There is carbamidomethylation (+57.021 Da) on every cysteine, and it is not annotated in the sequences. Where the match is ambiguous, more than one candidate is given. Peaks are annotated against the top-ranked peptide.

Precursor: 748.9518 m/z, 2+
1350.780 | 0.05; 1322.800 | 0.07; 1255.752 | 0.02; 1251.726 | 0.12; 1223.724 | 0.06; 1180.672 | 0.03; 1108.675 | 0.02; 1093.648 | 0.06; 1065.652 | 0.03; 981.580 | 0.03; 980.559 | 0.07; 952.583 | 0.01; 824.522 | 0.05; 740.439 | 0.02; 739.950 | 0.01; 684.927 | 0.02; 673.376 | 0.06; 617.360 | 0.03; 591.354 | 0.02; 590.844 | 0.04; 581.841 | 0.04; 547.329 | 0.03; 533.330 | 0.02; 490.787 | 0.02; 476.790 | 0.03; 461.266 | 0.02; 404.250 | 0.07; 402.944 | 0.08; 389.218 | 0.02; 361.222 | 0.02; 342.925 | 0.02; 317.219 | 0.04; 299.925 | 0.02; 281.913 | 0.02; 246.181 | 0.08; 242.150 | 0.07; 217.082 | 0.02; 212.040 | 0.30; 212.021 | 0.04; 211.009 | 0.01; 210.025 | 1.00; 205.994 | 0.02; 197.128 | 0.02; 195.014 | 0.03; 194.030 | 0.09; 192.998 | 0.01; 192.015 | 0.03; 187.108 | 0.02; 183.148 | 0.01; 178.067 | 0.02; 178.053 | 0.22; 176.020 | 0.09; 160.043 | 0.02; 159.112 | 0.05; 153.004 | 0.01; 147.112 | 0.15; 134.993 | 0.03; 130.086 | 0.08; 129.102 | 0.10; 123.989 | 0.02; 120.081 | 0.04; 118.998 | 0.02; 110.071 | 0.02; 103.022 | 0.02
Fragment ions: 120.081 imm(F), 129.102 y1-18, 130.086 y1-17, 147.112 y1, 242.150 b3, 246.181 y2, 317.219 y3, 361.222 a4, 389.218 b4, 404.250 y4, 490.787 b9(2+), 547.329 b10(2+), 581.841 b11-18(2+), 590.844 b11(2+), 617.360 b12-18(2+), 673.376 b6, 684.927 y12(2+), 739.950 prec-18(2+), 740.439 prec-17(2+), 824.522 y8, 980.559 b9, 1065.652 a10, 1093.648 b10, 1108.675 y10, 1180.672 b11, 1223.724 a12, 1251.726 b12, 1255.752 y11, 1322.800 a13, 1350.780 b13
Sequence: GALFQRPPLISAVK
Posterior probability: 99%
Not ruled out: none close
PTMs: none
Molecular formula: C70H117N19O17
Calculated monoisotopic mass: 1495.8875 Da
Mass error: +1.0 ppm
Matched intensity: 39%
Backbone bonds with an ion: 9 of 13
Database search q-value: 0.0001
Measured neutral mass: 1495.889 Da
Order taken from the database: G1-A2, Q5-R6, P7-L9

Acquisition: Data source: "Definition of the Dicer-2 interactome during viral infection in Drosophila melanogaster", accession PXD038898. The sample was sourced from Drosophila melanogaster. Conditions of this sample: material: whole adult flies; extract: anti-GFP immunoprecipitate. Proteins were proteolysed with trypsin. Instrument | Q Exactive.